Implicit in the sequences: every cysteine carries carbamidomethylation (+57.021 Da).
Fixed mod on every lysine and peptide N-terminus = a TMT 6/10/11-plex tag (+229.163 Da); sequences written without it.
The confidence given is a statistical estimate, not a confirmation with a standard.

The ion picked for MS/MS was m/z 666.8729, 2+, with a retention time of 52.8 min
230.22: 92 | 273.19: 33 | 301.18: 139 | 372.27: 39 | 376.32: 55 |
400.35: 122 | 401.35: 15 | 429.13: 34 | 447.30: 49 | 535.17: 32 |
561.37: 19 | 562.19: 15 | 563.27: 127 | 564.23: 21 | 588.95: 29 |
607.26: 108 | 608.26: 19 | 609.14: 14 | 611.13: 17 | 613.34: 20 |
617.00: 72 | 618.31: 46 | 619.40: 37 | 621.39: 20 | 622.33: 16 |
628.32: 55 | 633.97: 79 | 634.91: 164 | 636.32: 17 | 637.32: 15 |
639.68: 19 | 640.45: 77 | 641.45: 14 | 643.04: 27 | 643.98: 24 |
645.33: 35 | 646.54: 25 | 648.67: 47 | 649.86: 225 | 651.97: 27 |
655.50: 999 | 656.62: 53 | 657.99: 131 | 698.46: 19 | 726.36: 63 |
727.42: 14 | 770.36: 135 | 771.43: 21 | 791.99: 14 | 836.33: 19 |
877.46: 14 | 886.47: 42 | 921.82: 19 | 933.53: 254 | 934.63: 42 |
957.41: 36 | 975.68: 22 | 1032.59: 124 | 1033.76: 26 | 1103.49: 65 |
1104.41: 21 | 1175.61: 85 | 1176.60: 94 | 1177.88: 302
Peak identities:
* 376.32 = y1+
* 447.30 = y2+
* 607.26 = y3+
* 770.36 = y4+
* 933.53 = y5+
* 1032.59 = y6+
* 301.18 = b1+
* 400.35 = b2+
* 563.27 = b3+
* 726.36 = b4+
* 886.47 = b5+
* 957.41 = b6+
* 273.19 = a1+
* 372.27 = a2+
* 657.99 = precursor-H2O++
* 401.35 = b2+ isotope
* 564.23 = b3+ isotope
* 608.26 = y3+ isotope
* 727.42 = b4+ isotope
* 771.43 = y4+ isotope
* 934.63 = y5+ isotope
* 1033.76 = y6+ isotope
Likeliest peptide: AVYYCAK
Match probability: 0.99
Not ruled out: none close
Modified residues: only the fixed ones
Formula: C56[13C]8H99N11[15N]2O15S
Precursor error: -0.1 ppm
Explained intensity: 35%
Residues whose order the peaks leave open: none

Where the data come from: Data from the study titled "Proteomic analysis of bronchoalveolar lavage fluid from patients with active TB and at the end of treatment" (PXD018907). The analysed material came from Homo sapiens. Conditions of this sample: material: bronchoalveolar lavage fluid supernatant; mixed groups: active TB pretreatment and end of treatment in one TMT set; extract: albumin and IgG depleted, C18 StageTip fractionated peptides; fraction: fraction 7. Protease: trypsin. For these measurements the instrument was Orbitrap Fusion Lumos and fragmentation was done by CID. MS2 resolution: low (0.5 m/z tolerance).